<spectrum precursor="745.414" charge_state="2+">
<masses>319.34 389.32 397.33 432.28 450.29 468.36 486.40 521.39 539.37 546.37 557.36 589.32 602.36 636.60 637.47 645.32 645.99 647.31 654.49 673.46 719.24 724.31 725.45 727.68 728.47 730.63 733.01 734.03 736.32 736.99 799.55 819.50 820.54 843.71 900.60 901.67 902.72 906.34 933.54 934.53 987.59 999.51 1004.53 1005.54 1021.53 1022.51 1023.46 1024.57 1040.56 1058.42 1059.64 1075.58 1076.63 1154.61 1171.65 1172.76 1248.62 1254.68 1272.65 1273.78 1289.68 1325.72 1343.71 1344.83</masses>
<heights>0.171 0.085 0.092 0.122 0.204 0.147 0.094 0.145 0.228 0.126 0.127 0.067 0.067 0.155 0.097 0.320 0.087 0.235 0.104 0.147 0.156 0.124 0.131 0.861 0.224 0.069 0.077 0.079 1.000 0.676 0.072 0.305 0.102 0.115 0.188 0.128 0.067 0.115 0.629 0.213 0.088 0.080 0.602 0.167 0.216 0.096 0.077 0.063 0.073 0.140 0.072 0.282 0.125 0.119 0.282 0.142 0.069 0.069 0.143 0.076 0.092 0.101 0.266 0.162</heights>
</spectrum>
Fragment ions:
| m/z | ion |
|---|---|
| 319.34 | y3 |
| 432.28 | y4 |
| 546.37 | y5 |
| 647.31 | y6 |
| 819.50 | y8 |
| 933.54 | y9 |
| 1004.53 | y10 |
| 1075.58 | y11 |
| 1289.68 | y13 |
| 645.32 | y13²⁺ |
| 486.40 | b5 |
| 557.36 | b6 |
| 1171.65 | b12 |
| 1272.65 | b13 |
| 1343.71 | b14 |
| 397.33 | b4-H2O |
| 468.36 | b5-H2O |
| 539.37 | b6-H2O |
| 724.31 | b8-H2O |
| 725.45 | b8-NH3 |
| 1040.56 | b11-H2O |
| 1154.61 | b12-NH3 |
| 1254.68 | b13-H2O |
| 1325.72 | b14-H2O |
| 736.32 | precursor-H2O²⁺ |
| 820.54 | y8 13C |
| 934.53 | y9 13C |
| 1005.54 | y10 13C |
| 1076.63 | y11 13C |
| 1172.76 | b12 13C |
| 1273.78 | b13 13C |
| 1344.83 | b14 13C |
Best candidate: TVTLAANATTNITAK (confidence 99%)
Modifications: none
Calculated monoisotopic mass: 1488.8148 Da
Backbone bonds with an ion: 11 of 14
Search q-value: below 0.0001

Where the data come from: Species in the dataset: Bathymodiolus thermophilus and Bathymodiolus azoricus. Sample details: material: gill tissue. Proteins were subjected to digestion with trypsin. The fragment scans are low resolution (about ±0.5 m/z).